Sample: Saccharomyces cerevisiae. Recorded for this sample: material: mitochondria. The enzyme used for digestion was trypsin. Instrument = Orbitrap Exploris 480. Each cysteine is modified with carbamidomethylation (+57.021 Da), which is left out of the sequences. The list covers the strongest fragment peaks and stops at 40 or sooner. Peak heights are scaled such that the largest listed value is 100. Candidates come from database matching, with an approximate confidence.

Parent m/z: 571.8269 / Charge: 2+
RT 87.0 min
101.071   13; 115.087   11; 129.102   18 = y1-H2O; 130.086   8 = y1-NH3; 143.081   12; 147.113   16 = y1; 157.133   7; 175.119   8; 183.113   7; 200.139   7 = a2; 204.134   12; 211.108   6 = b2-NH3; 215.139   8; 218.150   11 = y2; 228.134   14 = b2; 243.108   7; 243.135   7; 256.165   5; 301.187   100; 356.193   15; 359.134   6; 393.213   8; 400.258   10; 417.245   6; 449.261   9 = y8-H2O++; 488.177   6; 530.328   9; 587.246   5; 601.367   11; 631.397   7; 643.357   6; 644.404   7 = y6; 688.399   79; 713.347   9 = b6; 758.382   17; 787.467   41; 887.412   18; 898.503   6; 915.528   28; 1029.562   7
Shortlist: {"NLDK(fo)VDLVAK": 0.85}
Molecular formula: C50H87N13O17; Explained intensity: 18%; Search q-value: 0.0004; Taxon: Saccharomyces cerevisiae; Order not shown by the fragments: N1-L2, D3-K4, V5-D6, L7-V8